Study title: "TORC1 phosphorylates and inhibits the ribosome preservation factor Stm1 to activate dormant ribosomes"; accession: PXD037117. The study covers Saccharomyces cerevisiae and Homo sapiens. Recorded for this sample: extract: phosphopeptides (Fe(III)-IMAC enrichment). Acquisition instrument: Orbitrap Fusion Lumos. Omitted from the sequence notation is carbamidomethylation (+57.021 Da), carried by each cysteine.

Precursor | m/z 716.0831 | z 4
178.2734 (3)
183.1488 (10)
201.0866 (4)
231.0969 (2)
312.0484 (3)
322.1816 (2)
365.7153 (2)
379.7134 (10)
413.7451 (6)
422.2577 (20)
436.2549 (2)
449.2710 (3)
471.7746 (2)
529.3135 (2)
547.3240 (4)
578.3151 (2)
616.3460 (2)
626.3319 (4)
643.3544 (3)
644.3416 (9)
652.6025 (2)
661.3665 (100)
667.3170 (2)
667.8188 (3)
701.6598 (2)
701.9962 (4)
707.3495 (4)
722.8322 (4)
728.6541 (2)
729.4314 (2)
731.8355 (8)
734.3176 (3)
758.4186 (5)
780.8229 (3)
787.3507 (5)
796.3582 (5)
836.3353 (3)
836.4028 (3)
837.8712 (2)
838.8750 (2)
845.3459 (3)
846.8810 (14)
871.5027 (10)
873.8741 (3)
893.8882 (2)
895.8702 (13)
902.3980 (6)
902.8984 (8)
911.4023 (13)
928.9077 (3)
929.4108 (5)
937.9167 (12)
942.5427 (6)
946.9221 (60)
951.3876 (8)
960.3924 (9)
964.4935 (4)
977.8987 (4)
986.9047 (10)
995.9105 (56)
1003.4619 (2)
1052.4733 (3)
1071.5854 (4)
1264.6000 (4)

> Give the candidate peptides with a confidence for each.
  KLFGTNPIAETEES(+79.97)GNEKEEESSKK: secure, 99%

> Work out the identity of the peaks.
| m/z | ion |
|---|---|
| 449.2710 | y4 |
| 578.3151 | y5 |
| 836.4028 | y7 |
| 964.4935 | y8 |
| 1264.6000 | y11 |
| 780.8229 | y13²⁺ |
| 845.3459 | y14²⁺ |
| 895.8702 | y15²⁺ |
| 960.3924 | y16²⁺ |
| 995.9105 | y17²⁺ |
| 734.3176 | y19³⁺ |
| 547.3240 | b5 |
| 661.3665 | b6 |
| 758.4186 | b7 |
| 379.7134 | b7²⁺ |
| 871.5027 | b8 |
| 436.2549 | b8²⁺ |
| 942.5427 | b9 |
| 471.7746 | b9²⁺ |
| 1071.5854 | b10 |
| 667.3170 | y12-H3PO4²⁺ |
| 731.8355 | y13-H3PO4²⁺ |
| 796.3582 | y14-H3PO4²⁺ |
| 836.3353 | y14-H2O²⁺ |
| 846.8810 | y15-H3PO4²⁺ |
| 911.4023 | y16-H3PO4²⁺ |
| 951.3876 | y16-H2O²⁺ |
| 946.9221 | y17-H3PO4²⁺ |
| 986.9047 | y17-H2O²⁺ |
| 1003.4619 | y18-H3PO4²⁺ |
| 529.3135 | b5-H2O |
| 643.3544 | b6-H2O |
| 644.3416 | b6-NH3 |
| 201.0866 | internal AE |
| 231.0969 | internal ET |
| 667.8188 | y12-H3PO4²⁺ isotope |

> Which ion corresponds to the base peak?
At m/z 661.3665: b6, corresponding to the first 6 residues (KLFGTN), charge 1+.

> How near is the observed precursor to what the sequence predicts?
Calc. m/z 716.0827, error +0.6 ppm.